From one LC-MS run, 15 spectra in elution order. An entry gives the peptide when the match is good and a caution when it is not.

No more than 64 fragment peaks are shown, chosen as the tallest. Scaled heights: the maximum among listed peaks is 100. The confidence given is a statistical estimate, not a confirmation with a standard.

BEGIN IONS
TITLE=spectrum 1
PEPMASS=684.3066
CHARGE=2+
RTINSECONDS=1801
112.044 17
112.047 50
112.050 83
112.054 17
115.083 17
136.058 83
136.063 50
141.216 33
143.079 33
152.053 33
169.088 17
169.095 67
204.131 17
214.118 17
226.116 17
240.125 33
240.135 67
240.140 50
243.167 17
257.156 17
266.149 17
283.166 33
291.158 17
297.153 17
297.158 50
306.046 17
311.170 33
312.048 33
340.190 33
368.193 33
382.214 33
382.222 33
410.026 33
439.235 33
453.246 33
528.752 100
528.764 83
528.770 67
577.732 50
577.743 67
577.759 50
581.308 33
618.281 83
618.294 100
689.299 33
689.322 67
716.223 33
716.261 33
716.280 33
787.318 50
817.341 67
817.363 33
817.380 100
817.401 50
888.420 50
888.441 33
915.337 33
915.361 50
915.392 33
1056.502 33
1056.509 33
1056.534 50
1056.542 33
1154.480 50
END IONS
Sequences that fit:
- AAAPAAGAAGGSGSS[Phospho]GK | 0.50
- AAAPAAGAAGGSGS[Phospho]SGK | 0.25
- AAAPAAGAAGGS[Phospho]GSSGK | 0.25
From protein: Protein kinase domain-containing protein (CHLRE_06g275450v5, A0A2K3DNM2)
What each peak is, assuming the first: 528.752 is y(14)-H3PO4^2+, 817.380 is y(11)-H3PO4, 618.281 is y(8)-H3PO4, 240.135 is int(AAP), 577.743 is y(14)^2+, 689.322 is y(9)-H3PO4, 888.420 is y(12)-H3PO4, 915.361 is y(11), 1154.480 is y(14), 143.079 is b(2), 311.170 is b(4), 368.193 is int(PAAGA), 382.214 is b(5), 453.246 is b(6), 581.308 is b(8), 716.261 is y(8), 1056.509 is y(14)-H3PO4, 204.131 is y(2), 214.118 is b(3), 297.153 is int(PAAG)

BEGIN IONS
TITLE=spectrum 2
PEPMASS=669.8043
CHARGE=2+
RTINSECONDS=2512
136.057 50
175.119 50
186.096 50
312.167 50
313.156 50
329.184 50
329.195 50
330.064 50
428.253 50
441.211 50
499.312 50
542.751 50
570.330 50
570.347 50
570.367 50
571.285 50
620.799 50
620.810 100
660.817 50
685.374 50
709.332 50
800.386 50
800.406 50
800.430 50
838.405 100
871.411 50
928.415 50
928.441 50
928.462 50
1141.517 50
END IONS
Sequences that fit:
- VGSS[Phospho]GADDAAVGPR | 0.60
- VGS[Phospho]SGADDAAVGPR | 0.30
From protein: Golgin-84 (CHLRE_12g517500v5, A0A2K3D3U4)
What each peak is, assuming the first: 175.119 is y(1), 312.167 is y(3)-NH3, 313.156 is b(4)-H3PO4, 329.195 is y(3), 428.253 is y(4), 441.211 is b(6)-H3PO4, 542.751 is y(12)-H3PO4^2+, 570.330 is y(6), 620.799 is p-H3PO4^2+, 685.374 is y(7), 800.386 is y(8), 871.411 is y(9), 928.441 is y(10), 1141.517 is y(13)-H3PO4

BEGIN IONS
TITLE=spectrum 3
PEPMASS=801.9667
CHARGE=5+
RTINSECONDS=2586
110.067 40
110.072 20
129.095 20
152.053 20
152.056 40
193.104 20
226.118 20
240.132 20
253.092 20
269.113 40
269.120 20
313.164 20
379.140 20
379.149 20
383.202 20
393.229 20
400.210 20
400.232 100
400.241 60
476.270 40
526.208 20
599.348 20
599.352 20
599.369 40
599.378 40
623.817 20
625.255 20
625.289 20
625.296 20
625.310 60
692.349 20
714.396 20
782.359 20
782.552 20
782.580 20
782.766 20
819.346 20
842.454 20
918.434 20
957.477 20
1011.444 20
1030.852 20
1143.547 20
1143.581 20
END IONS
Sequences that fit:
- HMQEVHGVS[Phospho]IQHDSDDERDKEAPAAGEDGADAKPQR | 0.50
- HMQEVHGVSIQHDS[Phospho]DDERDKEAPAAGEDGADAKPQR | 0.40
From protein: C2H2-type domain-containing protein (CHLRE_03g152150v5, A8J2L0)
What each peak is, assuming the first: 400.232 is y(3), 269.113 is b(2), 599.369 is y(5), 110.072 is immonium H, 383.202 is y(3)-NH3, 393.229 is int(VHGV), 526.208 is b(4), 625.289 is b(5), 714.396 is y(6), 782.359 is p-H3PO4^5+, 782.552 is p-H3PO4^5+ 13C, 842.454 is y(8), 918.434 is b(8), 957.477 is y(9), 1143.547 is y(11)

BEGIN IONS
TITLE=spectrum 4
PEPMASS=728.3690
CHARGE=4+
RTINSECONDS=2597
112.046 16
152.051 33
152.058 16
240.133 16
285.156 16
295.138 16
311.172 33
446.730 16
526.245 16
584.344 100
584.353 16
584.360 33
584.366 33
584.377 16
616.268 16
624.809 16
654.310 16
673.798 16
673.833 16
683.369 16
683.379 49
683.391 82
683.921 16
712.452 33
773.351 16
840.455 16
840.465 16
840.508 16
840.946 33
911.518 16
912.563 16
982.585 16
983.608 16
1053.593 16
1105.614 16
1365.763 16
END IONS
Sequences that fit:
- VAAHRLS[Phospho]SGGSGADGAAPGSAAAAQKPAAAVR | 0.20
- VAAHRLSSGGS[Phospho]GADGAAPGSAAAAQKPAAAVR | 0.20
- VAAHRLSS[Phospho]GGSGADGAAPGSAAAAQKPAAAVR | 0.20
- something unlisted | 0.40
What each peak is, assuming the first: 683.379 is y(15)^2+, 311.172 is int(PAAA), 712.452 is y(7), 240.133 is int(AAP), 285.156 is int(AAAA), 584.353 is y(6), 624.809 is b(14)-H3PO4^2+, 673.798 is b(14)^2+, 773.351 is b(17)^2+, 840.455 is y(19)^2+, 840.508 is y(8), 982.585 is y(10), 1365.763 is y(15)

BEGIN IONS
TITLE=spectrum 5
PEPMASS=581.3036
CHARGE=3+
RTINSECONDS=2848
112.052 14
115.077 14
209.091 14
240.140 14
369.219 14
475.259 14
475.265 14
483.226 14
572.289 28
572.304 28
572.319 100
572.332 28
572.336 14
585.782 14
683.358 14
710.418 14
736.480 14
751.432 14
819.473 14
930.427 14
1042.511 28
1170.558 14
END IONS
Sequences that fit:
- AATPPRS[Phospho]PALQPAAASR | 0.35
- AAT[Phospho]PPRSPALQPAAASR | 0.25
- something unlisted | 0.40
What each peak is, assuming the first: 572.319 is y(6), 1042.511 is b(10), 475.265 is y(5), 585.782 is b(11)^2+, 683.358 is y(7)-NH3, 1170.558 is b(11)

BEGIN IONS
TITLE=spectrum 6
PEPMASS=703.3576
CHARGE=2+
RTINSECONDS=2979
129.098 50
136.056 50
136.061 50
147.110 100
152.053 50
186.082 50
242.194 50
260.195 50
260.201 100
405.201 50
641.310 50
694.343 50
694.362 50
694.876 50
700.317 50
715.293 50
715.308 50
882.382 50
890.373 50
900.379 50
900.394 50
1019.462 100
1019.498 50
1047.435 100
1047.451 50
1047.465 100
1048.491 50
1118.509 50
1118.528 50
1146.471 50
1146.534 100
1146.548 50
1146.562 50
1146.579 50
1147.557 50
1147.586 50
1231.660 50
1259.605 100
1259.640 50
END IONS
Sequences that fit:
- EANREDQGFVIK | 0.90
Explained intensity: 35% | From protein: Glucose-1-phosphate adenylyltransferase (STA6, Q9LLL6)
What each peak is: 147.110 is y(1), 1019.462 is a(9), 1146.534 is b(10), 1259.605 is b(11), 260.195 is y(2), 694.343 is p-H2O^2+, 715.308 is b(6), 882.382 is b(8)-H2O, 900.379 is b(8), 1047.451 is b(9), 1118.528 is a(10), 1259.640 is y(11)-NH3

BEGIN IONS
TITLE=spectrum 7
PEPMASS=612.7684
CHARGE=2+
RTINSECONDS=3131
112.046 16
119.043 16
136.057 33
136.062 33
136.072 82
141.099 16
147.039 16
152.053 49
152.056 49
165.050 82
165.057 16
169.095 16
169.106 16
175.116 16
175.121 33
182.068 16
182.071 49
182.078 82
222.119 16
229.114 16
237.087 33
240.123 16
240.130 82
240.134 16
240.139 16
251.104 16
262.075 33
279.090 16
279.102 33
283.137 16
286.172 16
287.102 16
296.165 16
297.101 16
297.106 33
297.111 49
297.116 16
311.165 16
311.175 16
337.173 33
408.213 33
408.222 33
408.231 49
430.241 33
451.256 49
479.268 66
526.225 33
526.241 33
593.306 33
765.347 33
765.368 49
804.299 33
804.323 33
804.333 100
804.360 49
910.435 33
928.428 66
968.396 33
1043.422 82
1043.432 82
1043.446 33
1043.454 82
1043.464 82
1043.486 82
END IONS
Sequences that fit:
- APAPAAGGGDYDY | 0.99
Explained intensity: 18% | From protein: Uncharacterized protein (CHLRE_07g339150v5, A8ITH8)
What each peak is: 182.078 is y(1), 479.268 is b(6), 928.428 is b(11), 279.102 is y(2)-H2O, 297.106 is y(2), 408.222 is b(5), 593.306 is b(8), 765.347 is b(10), 1043.446 is b(12), 169.095 is b(2), 240.134 is b(3)

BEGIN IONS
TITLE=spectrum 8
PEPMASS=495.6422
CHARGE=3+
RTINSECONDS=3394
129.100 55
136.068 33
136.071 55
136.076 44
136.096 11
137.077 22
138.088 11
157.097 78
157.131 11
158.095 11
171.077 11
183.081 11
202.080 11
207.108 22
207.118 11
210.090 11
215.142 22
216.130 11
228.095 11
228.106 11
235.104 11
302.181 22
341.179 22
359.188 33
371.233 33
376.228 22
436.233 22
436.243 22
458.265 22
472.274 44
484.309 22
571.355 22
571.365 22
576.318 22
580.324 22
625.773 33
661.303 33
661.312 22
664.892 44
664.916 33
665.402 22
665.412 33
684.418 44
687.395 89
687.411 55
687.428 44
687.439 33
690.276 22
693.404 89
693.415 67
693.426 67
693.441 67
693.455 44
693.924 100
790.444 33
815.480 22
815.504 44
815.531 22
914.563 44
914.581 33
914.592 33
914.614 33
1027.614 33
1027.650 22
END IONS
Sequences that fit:
- VGSTLIVKPTIASAK | 0.90
Explained intensity: 34%
What each peak is: 693.924 is y(14)^2+ 13C, 157.097 is b(2), 693.426 is y(14)^2+, 129.100 is a(2), 687.411 is y(7), 472.274 is y(5)-NH3, 684.418 is y(14)-H2O^2+, 815.504 is y(8), 914.563 is y(9), 359.188 is y(4)-NH3, 664.916 is y(13)^2+, 665.412 is y(13)^2+ 13C, 376.228 is y(4), 458.265 is b(5), 571.355 is b(6), 1027.650 is y(10)

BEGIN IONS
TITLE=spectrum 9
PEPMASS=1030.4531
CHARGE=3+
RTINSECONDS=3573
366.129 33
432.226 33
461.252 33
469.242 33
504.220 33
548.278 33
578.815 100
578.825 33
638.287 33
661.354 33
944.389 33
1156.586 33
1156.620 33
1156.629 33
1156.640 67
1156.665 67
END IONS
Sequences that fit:
- DGNGGGSEGSGSGYSPSSS[Phospho]PEPGGNGLLSQSAR | 0.20
- DGNGGGSEGSGSGYS[Phospho]PSSSPEPGGNGLLSQSAR | 0.15
- DGNGGGSEGSGSGY[Phospho]SPSSSPEPGGNGLLSQSAR | 0.10
- DGNGGGSEGSGSGYSPSS[Phospho]SPEPGGNGLLSQSAR | 0.05
- something unlisted | 0.50
What each peak is, assuming the first: 578.815 is y(12)^2+, 461.252 is y(4), 548.278 is y(5), 1156.620 is y(12)

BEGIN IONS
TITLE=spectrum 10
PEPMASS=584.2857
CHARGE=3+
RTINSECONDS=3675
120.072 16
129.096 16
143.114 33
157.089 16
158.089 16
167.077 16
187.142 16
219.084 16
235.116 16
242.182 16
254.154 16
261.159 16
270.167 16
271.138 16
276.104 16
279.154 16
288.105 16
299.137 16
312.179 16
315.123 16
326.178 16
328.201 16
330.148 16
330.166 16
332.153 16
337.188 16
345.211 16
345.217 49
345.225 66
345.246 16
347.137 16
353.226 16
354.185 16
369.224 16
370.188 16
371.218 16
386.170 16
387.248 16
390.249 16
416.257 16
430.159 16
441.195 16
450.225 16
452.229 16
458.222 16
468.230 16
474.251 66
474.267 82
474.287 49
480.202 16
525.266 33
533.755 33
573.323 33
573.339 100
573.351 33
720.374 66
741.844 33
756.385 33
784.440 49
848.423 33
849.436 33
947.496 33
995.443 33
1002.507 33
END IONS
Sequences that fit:
- VGITDAQAM[Oxidation]QM[Oxidation]VEGLR | 0.90
Explained intensity: 33% | From protein: Succinate--CoA ligase [ADP-forming] subunit beta, mitochondrial (CHLRE_17g703700v5, A8IQ05)
What each peak is: 573.339 is y(5), 474.267 is y(4), 345.225 is y(3), 720.374 is y(6), 533.755 is y(9)^2+, 756.385 is b(8), 848.423 is y(7), 1002.507 is y(9)-CH4SO, 242.182 is a(3), 271.138 is int(AQA), 328.201 is y(3)-NH3, 330.166 is int(ITD), 347.137 is int(QAM[Oxidation]), 386.170 is int(DAQA)

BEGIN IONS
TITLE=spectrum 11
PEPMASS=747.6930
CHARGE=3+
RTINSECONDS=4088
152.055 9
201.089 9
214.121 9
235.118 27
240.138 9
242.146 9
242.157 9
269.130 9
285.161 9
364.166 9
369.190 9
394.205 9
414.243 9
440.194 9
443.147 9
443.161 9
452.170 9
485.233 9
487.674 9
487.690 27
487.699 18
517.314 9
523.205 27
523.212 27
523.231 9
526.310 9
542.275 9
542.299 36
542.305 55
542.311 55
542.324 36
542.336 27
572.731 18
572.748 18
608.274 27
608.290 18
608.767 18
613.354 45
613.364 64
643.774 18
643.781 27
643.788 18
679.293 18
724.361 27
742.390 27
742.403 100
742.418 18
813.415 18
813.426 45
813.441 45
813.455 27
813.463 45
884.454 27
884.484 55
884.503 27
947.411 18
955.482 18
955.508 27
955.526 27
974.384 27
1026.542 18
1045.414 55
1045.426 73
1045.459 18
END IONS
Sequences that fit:
- HPES[Phospho]EATAAAVAAAAAEAPAAGAR | 0.75
- HPESEAT[Phospho]AAAVAAAAAEAPAAGAR | 0.20
From protein: C2H2-type domain-containing protein (CHLRE_03g152150v5, A8J2L0)
What each peak is, assuming the first: 542.305 is y(6), 1045.414 is b(10), 613.354 is y(7), 813.426 is y(9), 235.118 is b(2), 487.690 is b(9)^2+, 523.205 is b(10)^2+, 724.361 is y(8)-H2O, 742.390 is y(8), 884.454 is y(10), 955.508 is y(11), 974.384 is b(9), 572.731 is b(11)^2+, 643.774 is b(13)^2+, 679.293 is b(14)^2+, 947.411 is b(10)-H3PO4, 1026.542 is y(12), 214.121 is int(AAA), 240.138 is int(APA), 364.166 is b(3), 443.161 is b(8)-H2O^2+, 452.170 is b(8)^2+

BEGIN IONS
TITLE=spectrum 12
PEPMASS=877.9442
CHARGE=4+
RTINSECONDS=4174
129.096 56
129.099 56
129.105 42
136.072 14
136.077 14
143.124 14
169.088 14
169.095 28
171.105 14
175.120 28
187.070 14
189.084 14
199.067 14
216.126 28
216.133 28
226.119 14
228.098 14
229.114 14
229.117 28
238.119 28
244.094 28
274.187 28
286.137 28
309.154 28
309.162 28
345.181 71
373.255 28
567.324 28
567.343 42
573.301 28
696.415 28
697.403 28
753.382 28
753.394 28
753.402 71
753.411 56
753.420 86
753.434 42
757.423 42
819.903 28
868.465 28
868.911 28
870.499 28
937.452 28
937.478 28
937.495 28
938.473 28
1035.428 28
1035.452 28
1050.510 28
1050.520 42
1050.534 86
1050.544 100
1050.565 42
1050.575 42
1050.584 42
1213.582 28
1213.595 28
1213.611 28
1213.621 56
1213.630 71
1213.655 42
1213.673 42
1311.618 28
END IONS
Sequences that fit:
- SKEVEALLKDQVESSEPAGTVYLS[Phospho]DGEGHVVR | 0.90
Explained intensity: 29% | From protein: Uncharacterized protein (CHLRE_01g004400v5, A8JG05)
What each peak is: 1050.534 is y(10)-H3PO4, 345.181 is b(3), 753.402 is y(7), 567.343 is y(5), 757.423 is b(7), 175.120 is y(1), 216.133 is b(2), 244.094 is int(GEG), 274.187 is y(2), 373.255 is y(3), 819.903 is y(16)-H3PO4^2+, 868.911 is y(16)^2+, 870.499 is b(8), 937.452 is y(9)-H3PO4, 1035.428 is y(9), 1213.595 is y(11)-H3PO4, 136.077 is immonium Y, 226.119 is int(PAG)

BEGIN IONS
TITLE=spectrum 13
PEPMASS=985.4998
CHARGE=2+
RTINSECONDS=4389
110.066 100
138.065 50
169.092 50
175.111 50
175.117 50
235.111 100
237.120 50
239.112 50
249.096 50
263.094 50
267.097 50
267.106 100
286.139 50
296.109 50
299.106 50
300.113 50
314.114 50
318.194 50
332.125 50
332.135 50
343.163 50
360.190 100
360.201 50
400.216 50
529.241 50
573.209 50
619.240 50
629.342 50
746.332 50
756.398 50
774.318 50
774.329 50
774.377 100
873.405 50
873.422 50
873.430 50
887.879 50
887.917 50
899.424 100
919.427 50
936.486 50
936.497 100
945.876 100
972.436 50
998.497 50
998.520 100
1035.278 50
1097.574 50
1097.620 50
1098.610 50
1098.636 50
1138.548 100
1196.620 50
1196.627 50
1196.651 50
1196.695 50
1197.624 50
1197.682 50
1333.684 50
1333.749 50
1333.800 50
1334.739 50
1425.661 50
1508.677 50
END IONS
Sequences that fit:
- GLDSTYHVVVNNFYVSR | 0.90
Explained intensity: 14% | From protein: ATP synthase subunit b, chloroplastic (atpF, Q8HTL5)
What each peak is: 899.424 is y(7), 175.117 is y(1), 286.139 is b(3), 774.329 is b(7), 873.405 is b(8), 998.497 is y(8), 1097.574 is y(9), 1196.651 is y(10), 1333.684 is y(11)

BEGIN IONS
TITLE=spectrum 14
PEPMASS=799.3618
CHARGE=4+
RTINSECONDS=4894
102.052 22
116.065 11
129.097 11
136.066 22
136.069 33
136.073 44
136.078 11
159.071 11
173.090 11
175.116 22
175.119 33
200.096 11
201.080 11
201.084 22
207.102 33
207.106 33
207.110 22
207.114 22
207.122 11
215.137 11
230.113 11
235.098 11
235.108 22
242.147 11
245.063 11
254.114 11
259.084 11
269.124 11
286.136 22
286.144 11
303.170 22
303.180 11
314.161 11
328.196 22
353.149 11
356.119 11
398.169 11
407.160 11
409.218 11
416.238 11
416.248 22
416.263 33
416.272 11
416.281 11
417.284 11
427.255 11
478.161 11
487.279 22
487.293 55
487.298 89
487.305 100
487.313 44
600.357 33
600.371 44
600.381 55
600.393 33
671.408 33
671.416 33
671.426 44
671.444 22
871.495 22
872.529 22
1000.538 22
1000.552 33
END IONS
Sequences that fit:
- AYYGADEEEAS[Phospho]DEEDAKQLEAEALALQR | 0.85
- something unlisted | 0.15
Explained intensity: 26% | From protein: Sas10 C-terminal domain-containing protein (CHLRE_09g394399v5, A0A2K3DEF5)
What each peak is: 487.298 is y(4), 600.381 is y(5), 175.119 is y(1), 416.263 is y(3), 671.416 is y(6), 207.114 is a(2), 235.108 is b(2), 328.196 is int(AKQ), 871.495 is y(8), 1000.538 is y(9), 136.078 is immonium Y, 303.180 is y(2), 398.169 is b(3)

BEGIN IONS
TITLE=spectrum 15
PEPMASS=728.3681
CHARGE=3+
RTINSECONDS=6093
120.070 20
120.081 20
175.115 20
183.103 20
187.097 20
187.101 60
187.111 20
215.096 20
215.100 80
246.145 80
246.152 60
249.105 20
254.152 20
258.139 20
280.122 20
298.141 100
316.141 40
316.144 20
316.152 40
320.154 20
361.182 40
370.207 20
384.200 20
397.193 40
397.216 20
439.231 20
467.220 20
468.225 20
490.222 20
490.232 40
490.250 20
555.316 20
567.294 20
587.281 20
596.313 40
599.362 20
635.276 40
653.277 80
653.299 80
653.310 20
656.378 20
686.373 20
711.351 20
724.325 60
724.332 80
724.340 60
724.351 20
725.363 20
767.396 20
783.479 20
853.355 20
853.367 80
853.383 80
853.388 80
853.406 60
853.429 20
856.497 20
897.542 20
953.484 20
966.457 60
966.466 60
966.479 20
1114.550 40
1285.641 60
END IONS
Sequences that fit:
- DVTVGAANAVTAFIEAYEDAR | 0.90
Explained intensity: 33% | From protein: TOG domain-containing protein (CHLRE_14g633750v5, A0A2K3CZ10)
What each peak is: 298.141 is b(3)-H2O, 215.100 is b(2), 653.299 is y(5), 853.367 is y(7), 246.152 is y(2), 724.325 is y(6), 966.457 is y(8), 316.152 is b(3), 361.182 is y(3), 596.313 is b(7)-H2O, 635.276 is y(5)-H2O, 120.081 is immonium F, 187.111 is a(2), 397.216 is b(4)-H2O, 490.222 is y(4)

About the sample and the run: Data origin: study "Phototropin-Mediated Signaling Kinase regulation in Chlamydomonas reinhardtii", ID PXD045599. The specimen is from Chlamydomonas reinhardtii. Phosphoproteomics of Chlamydomonas reinhardtii wild type and phototropin mutant cells to find kinases in the phototropin signaling pathway. Cells were dark acclimated and then exposed to blue light. Digestion: trypsin. Instrument = TripleTOF 5600.